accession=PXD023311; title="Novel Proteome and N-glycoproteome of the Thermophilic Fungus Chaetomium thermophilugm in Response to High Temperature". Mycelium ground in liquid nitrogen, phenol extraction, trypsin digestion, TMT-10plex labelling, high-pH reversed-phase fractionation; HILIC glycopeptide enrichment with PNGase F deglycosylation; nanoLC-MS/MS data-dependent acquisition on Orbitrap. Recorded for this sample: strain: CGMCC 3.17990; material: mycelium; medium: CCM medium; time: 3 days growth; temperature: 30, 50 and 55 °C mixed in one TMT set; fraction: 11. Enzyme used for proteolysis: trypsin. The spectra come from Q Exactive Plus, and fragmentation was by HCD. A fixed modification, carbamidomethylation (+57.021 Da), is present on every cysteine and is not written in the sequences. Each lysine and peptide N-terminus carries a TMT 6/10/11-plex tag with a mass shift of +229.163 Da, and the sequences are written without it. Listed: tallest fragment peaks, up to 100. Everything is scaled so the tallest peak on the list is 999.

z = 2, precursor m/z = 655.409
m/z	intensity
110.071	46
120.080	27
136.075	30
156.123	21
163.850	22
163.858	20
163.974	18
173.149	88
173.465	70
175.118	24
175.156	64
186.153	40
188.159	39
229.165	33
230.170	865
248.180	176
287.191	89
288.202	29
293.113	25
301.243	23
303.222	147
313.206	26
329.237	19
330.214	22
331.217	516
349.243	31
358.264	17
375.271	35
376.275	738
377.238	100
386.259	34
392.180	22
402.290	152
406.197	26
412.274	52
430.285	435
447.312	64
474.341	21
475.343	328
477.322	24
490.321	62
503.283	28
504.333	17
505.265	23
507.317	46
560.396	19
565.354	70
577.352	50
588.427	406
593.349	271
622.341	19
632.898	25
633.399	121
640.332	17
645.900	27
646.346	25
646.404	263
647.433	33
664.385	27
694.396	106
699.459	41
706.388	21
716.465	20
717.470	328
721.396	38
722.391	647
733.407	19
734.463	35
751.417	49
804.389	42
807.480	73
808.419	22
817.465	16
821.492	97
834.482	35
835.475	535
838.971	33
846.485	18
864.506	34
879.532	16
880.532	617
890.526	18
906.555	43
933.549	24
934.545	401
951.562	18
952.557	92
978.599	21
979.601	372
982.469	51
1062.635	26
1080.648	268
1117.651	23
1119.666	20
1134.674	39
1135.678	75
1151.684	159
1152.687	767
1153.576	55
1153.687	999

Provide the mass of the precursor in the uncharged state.
That works out to 1308.803 Da: (m/z − 1.00728) × 2.

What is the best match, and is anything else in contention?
{"TVYELVK": 0.99}

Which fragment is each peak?
376.275 y1 | 475.343 y2 | 588.427 y3 | 717.470 y4 | 880.532 y5 | 979.601 y6 | 331.217 b1 | 430.285 b2 | 593.349 b3 | 722.391 b4 | 835.475 b5 | 934.545 b6 | 358.264 y1-H2O | 699.459 y4-H2O | 412.274 b2-H2O | 817.465 b5-H2O | 303.222 a1 | 402.290 a2 | 565.354 a3 | 694.396 a4 | 807.480 a5 | 646.404 prec-H2O++ | 293.113 internal YE | 392.180 internal VYE | 406.197 internal YEL | 505.265 internal VYEL | 136.075 imm Y | 230.170 cleaved tag

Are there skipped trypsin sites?
No missed cleavages.